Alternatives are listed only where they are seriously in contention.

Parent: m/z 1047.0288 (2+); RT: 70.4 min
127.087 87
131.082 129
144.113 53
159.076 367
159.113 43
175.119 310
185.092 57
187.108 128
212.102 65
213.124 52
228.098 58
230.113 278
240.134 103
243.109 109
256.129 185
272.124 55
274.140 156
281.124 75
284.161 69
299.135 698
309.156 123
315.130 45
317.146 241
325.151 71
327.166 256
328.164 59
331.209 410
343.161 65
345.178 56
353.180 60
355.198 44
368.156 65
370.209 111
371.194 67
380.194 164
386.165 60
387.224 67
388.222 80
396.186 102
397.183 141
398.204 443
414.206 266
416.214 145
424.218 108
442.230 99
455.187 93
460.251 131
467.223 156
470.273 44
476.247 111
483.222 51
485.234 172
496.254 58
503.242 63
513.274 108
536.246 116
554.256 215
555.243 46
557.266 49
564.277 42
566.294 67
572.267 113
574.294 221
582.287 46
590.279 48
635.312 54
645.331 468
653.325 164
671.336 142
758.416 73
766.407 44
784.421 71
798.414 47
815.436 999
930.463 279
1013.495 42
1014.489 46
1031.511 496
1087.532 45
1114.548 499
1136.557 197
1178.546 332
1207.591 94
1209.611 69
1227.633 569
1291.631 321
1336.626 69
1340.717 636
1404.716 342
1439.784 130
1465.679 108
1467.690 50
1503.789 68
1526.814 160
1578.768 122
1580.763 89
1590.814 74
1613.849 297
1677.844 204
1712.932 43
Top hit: SAASVSSVLLM(ox)TDGIANEGVR
How sure: 0.99
PTMs: oxidation on M11; Theoretical neutral mass: 2092.0470 Da; Precursor error: -1.9 ppm; Bonds covered: 18 of 20; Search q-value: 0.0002; Protein match: VWFA domain-containing protein (PTSG_11020, F2USG6)
Explained peaks: a(2) = 131.082, b(2) = 159.076, internal SV-28 = 159.113, y(1) = 175.119, internal SV = 187.108, b(3)-18 = 212.102, b(3) = 230.113, internal SVS-18 = 256.129, internal SVS = 274.140, b(4)-18 = 299.135, internal ANE = 315.130, b(4) = 317.146, y(3) = 331.209, internal ASVS = 345.178, internal SSVL = 387.224, a(5) = 388.222, b(5)-18 = 398.204, b(5) = 416.214, y(4) = 460.251, b(6)-18 = 485.234, b(6) = 503.242, y(5)-17 = 557.266, b(7)-18 = 572.267, y(5) = 574.294, b(7) = 590.279, y(6) = 645.331, b(8)-18 = 671.336, y(7) = 758.416, b(9)-18 = 784.421, y(8)-17 = 798.414, y(8) = 815.436, y(9) = 930.463, y(10)-18 = 1013.495, y(10)-17 = 1014.489, y(10) = 1031.511, y(11)-64 = 1114.548, y(11) = 1178.546, y(12)-64 = 1227.633, y(12) = 1291.631, y(13)-64 = 1340.717, y(13) = 1404.716, y(14)-64 = 1439.784, y(14) = 1503.789, y(15)-64 = 1526.814, y(15) = 1590.814, y(16)-64 = 1613.849, y(16) = 1677.844

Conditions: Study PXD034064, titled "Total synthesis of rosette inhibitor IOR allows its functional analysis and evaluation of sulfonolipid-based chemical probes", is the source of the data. Protease used: trypsin.